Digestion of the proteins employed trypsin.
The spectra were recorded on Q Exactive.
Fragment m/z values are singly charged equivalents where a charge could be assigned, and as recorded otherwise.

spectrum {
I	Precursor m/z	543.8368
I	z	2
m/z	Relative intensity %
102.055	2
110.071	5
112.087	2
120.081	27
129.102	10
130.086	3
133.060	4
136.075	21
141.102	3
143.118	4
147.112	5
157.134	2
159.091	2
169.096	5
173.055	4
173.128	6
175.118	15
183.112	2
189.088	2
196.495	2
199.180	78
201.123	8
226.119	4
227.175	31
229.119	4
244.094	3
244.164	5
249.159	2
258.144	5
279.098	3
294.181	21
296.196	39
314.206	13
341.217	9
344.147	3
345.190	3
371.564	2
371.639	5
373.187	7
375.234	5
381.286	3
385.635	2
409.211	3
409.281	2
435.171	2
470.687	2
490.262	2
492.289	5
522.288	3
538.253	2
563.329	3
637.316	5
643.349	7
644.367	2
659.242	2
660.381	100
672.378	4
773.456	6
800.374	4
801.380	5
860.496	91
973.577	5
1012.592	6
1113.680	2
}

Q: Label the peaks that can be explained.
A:
mz,ion
175.118,y1+ +R
492.289,y4+ +GFI
563.329,y5+ +A
660.381,y6+ +P
773.456,y7+ +L
860.496,y8+ +S
973.577,y9+ +I
227.175,b2+ +II
314.206,b3+ +S
643.349,y6-NH3+
296.196,b3-H2O+
409.281,b4-H2O+
199.180,a2+
141.102,int PA-CO
169.096,int PA
173.128,int IS-CO
183.112,int IS-H2O
201.123,int IS
226.119,int PAG
373.187,int PAGF
112.087,R-NH3 immonium
120.081,F immonium

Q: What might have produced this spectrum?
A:
1. IISLPAGFIR (0.99)

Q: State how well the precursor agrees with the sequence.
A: Taking 543.8371 as the calculated m/z, the error equals -0.6 ppm.